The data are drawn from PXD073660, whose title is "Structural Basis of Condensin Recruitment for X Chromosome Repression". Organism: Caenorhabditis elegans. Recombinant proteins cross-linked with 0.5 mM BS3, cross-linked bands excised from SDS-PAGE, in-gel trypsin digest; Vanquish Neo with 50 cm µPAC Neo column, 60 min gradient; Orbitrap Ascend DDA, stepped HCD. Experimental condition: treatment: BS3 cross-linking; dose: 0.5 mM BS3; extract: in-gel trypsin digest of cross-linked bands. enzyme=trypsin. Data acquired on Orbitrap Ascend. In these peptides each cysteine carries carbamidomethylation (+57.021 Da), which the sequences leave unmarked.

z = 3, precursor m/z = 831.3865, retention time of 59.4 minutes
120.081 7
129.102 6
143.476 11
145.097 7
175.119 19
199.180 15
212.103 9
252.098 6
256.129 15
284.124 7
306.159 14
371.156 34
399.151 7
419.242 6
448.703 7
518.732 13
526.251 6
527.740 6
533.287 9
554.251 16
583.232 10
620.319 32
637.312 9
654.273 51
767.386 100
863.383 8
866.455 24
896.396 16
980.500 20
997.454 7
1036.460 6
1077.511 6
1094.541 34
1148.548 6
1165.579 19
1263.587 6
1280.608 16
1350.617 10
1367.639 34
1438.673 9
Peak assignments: 175.119 (y1 +R); 306.159 (y2 +M); 419.242 (y3 +L); 533.287 (y4 +N); 620.319 (y5 +S); 767.386 (y6 +F); 866.455 (y7 +V); 980.500 (y8 +N); 1094.541 (y9 +N); 1165.579 (y10 +A); 1280.608 (y11 +D); 1367.639 (y12 +S); 1438.673 (y13 +A); 256.129 (b2 +(+26)-TQ); 371.156 (b3 +D); 583.232 (b5 +PD); 654.273 (b6 +A); 896.396 (b8 +IE); 1077.511 (y9-NH3); 1148.548 (y10-NH3); 1263.587 (y11-NH3); 1350.617 (y12-NH3); 1036.460 (b10-H2O); 284.124 (internal-PDA); 399.151 (internal-DPDA); 526.251 (internal-PDAIE); 120.081 (imm(F))
Sequence: (+26)-TQDPDAIEGTASDANNVFSNLMR, 85%; another sequence or form, 15%
PTMs: an acetaldehyde adduct on the N-terminus; Monoisotopic mass: 2491.1285 Da; Backbone bonds with an ion: 18 of 22; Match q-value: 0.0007